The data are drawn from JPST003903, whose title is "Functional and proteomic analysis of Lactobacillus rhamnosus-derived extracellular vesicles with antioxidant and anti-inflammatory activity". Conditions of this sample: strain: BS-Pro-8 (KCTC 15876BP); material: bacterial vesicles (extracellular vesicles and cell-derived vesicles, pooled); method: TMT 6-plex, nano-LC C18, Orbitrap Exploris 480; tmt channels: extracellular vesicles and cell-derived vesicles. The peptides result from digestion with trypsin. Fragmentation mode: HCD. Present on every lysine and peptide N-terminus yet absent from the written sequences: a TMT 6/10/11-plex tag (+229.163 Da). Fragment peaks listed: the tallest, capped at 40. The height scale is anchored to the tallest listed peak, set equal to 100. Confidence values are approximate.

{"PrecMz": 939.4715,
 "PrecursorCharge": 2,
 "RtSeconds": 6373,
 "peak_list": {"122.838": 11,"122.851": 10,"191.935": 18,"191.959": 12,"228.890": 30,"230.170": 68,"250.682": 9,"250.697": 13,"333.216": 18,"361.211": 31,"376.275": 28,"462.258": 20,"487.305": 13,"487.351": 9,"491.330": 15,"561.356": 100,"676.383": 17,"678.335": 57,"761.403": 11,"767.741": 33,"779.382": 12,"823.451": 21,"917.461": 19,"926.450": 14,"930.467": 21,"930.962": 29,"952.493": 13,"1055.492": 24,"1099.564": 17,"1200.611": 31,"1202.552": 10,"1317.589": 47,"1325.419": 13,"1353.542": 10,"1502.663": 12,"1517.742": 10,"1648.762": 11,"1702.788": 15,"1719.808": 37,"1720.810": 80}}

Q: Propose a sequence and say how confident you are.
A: MTTDTFEFDGQK [99%]

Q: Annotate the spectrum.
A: y3 561.356; intact tag 230.170; b4 678.335; b9 1317.589; y8 1200.611; b1 361.211; precursor-NH3++ 930.962; y1 376.275; b7 1055.492; precursor-H2O++ 930.467; y5 823.451; b2 462.258; a1 333.216; y7 1099.564; y4 676.383; b6 926.450; y6 952.493; y2-NH3 487.305; b5 779.382; b11 1502.663; b8 1202.552; y11 1517.742

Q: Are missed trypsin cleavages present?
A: There are none.

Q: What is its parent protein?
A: Glycosyl transferase family 1 (CYJ91_08870, A0AAP8J154), residues 44 to 55 (other genes whose proteins hold it: 1).

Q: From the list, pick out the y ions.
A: y1, y3, y4, y5, y6, y7, y8 and y11.

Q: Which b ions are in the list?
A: b1, b2, b4, b5, b6, b7, b8, b9 and b11.